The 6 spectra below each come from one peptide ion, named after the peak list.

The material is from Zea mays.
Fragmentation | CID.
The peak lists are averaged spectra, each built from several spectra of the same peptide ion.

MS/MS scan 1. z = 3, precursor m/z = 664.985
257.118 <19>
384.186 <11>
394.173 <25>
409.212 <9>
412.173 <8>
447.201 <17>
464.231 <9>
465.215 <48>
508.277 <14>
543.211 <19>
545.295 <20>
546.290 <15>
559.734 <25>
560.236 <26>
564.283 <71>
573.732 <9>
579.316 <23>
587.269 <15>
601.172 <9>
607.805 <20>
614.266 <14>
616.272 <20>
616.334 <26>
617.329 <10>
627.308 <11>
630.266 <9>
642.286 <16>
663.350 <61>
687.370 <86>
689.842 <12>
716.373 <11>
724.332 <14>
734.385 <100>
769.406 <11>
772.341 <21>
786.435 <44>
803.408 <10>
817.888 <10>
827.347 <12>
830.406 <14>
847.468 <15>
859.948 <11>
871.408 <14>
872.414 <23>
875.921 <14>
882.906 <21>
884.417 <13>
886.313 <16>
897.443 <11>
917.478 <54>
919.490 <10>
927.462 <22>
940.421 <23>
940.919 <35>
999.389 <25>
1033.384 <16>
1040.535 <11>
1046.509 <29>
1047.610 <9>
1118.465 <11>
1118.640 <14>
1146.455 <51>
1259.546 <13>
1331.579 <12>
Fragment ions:
* 257.118 = y2
* 409.212 = VAHT internal
* 447.201 = y4-H2O
* 465.215 = y4
* 564.283 = y5
* 573.732 = b10++
* 663.350 = y6
* 716.373 = y7-H2O
* 734.385 = y7
* 827.347 = b7
* 847.468 = y8
* 882.906 = y16++
* 940.421 = y17++
* 940.919 = y17++ iso1
* 999.389 = b9
* 1118.465 = a10
* 1146.455 = b10
* 1259.546 = b11
Putative peptide: IDMGC[Carbamidomethyl]HIDGFIAVVAHTH
Conf.: 0.99
Matched intensity: 40%

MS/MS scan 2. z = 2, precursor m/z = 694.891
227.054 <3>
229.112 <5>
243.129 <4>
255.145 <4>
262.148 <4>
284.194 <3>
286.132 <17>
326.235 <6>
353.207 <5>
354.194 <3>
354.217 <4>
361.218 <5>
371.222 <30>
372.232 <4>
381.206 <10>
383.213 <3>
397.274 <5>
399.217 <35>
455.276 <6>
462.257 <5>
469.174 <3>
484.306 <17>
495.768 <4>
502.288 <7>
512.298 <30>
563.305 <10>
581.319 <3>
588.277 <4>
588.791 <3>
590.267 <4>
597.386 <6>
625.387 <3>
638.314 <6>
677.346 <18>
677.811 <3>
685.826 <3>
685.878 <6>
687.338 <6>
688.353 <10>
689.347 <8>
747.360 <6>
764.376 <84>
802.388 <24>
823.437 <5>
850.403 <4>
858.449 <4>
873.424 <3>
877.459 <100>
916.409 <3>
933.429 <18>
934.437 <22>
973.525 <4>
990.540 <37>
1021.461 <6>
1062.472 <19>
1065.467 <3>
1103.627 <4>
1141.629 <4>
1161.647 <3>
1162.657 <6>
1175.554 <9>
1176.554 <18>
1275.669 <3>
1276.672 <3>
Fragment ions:
* 229.112 = b2
* 262.148 = y2
* 284.194 = GLI internal
* 286.132 = b3
* 361.218 = y3
* 371.222 = a4
* 372.232 = a4 iso1
* 381.206 = b4-H2O
* 397.274 = GLII internal
* 399.217 = b4
* 462.257 = y4
* 484.306 = a5
* 495.768 = y9++
* 512.298 = b5
* 563.305 = y5
* 597.386 = a6
* 625.387 = b6
* 677.346 = y6
* 685.878 = parent-H2O++
* 747.360 = y7-NH3
* 764.376 = y7
* 877.459 = y8
* 973.525 = y9-NH3
* 990.540 = y9
* 1103.627 = y10
* 1275.669 = y12
* 1276.672 = y12 iso1
Putative peptide: LDGLIISNTTVSR
Conf.: 0.99
Matched intensity: 65%

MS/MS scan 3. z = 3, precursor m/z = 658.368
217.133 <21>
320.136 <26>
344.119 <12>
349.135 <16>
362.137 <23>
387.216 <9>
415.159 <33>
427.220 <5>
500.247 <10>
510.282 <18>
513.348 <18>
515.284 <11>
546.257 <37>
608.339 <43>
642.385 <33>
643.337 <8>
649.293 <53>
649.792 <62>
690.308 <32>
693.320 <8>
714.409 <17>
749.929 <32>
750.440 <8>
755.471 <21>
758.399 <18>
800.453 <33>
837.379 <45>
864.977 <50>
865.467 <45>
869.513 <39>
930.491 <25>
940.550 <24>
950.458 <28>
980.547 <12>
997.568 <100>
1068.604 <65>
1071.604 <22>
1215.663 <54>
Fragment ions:
* 217.133 = a2
* 344.119 = MET-H2O internal
* 362.137 = MET internal
* 513.348 = y4
* 546.257 = b5
* 608.339 = y11++
* 642.385 = y5
* 714.409 = y13++
* 749.929 = y14++
* 750.440 = y14++ iso1
* 755.471 = y6
* 758.399 = b7
* 800.453 = y15++
* 864.977 = y16++
* 865.467 = b16++
* 869.513 = y7
* 930.491 = y17++
* 940.550 = y8
* 980.547 = y9-NH3
* 997.568 = y9
* 1068.604 = y10
* 1215.663 = y11
Putative peptide: IMETALVFAGANLEIRPK
Conf.: 0.99
Matched intensity: 65%

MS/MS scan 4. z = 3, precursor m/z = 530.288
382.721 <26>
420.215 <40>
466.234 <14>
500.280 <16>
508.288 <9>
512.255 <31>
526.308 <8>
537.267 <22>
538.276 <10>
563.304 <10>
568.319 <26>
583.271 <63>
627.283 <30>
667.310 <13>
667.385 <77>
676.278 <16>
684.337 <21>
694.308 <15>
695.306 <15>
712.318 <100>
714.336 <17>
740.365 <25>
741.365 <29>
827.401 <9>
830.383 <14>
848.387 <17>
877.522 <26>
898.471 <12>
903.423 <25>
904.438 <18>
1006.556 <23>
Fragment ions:
* 382.721 = b7++
* 420.215 = y4
* 568.319 = b5
* 583.271 = y5
* 667.385 = b6
* 694.308 = y6-H2O
* 712.318 = y6
* 877.522 = b8
* 904.438 = y8-H2O
* 1006.556 = b9
Putative peptide: LFIHGVPIEYTGSR
Conf.: 0.90
Matched intensity: 53%

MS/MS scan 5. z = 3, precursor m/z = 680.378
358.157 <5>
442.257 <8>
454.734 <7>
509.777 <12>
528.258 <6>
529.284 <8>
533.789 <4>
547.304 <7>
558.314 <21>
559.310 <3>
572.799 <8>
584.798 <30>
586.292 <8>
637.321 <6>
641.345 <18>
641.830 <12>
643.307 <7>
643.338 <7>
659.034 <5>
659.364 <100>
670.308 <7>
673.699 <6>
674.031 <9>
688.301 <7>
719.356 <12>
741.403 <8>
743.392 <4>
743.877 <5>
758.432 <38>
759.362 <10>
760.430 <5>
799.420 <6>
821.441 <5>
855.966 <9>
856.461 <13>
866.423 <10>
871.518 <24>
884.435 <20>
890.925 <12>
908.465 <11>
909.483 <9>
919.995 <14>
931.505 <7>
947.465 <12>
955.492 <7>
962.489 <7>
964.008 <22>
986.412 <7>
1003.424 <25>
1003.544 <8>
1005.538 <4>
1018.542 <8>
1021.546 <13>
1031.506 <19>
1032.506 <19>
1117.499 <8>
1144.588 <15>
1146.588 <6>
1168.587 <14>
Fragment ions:
* 442.257 = b4
* 454.734 = b8++
* 509.777 = y9++
* 558.314 = y5
* 559.310 = y5 iso1
* 584.798 = b10++
* 641.345 = b11++
* 659.034 = parent-CH4SO+++
* 659.364 = y6
* 741.403 = b13++
* 758.432 = y7
* 799.420 = y14++
* 821.441 = b7
* 855.966 = y15++
* 856.461 = y15++ iso1
* 871.518 = y8
* 908.465 = b8
* 909.483 = b8 iso1
* 919.995 = y16++
* 1003.544 = b9-H2O
* 1018.542 = y9
* 1021.546 = b9
* 1168.587 = b10
Putative peptide: ISQLLHESLM[Oxidation]LVTSLNPK
Conf.: 0.99
Matched intensity: 53%

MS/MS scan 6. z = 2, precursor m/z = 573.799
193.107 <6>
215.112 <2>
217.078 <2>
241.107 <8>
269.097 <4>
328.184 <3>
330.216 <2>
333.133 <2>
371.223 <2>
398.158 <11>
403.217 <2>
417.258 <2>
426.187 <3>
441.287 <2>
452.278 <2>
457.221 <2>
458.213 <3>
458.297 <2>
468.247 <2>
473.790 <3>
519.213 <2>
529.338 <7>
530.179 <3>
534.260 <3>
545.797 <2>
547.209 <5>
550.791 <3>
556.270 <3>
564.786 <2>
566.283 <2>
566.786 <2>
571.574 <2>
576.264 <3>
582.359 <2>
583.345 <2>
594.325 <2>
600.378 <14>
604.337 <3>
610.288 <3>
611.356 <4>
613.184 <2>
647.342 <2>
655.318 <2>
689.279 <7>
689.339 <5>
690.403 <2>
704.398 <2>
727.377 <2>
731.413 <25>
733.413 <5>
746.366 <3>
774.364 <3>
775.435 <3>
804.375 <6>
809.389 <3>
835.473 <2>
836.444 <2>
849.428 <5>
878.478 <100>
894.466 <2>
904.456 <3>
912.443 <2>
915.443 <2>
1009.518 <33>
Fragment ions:
* 215.112 = y2-NH3
* 241.107 = a2
* 398.158 = b3-H2O
* 458.297 = y4
* 519.213 = a4
* 529.338 = y5
* 547.209 = b4
* 564.786 = parent-H2O++
* 583.345 = y6-NH3
* 600.378 = y6
* 689.279 = b6
* 731.413 = y7
* 878.478 = y8
* 915.443 = b8
* 1009.518 = y9
Putative peptide: HMFMAALLGR
Conf.: 0.99
Matched intensity: 62%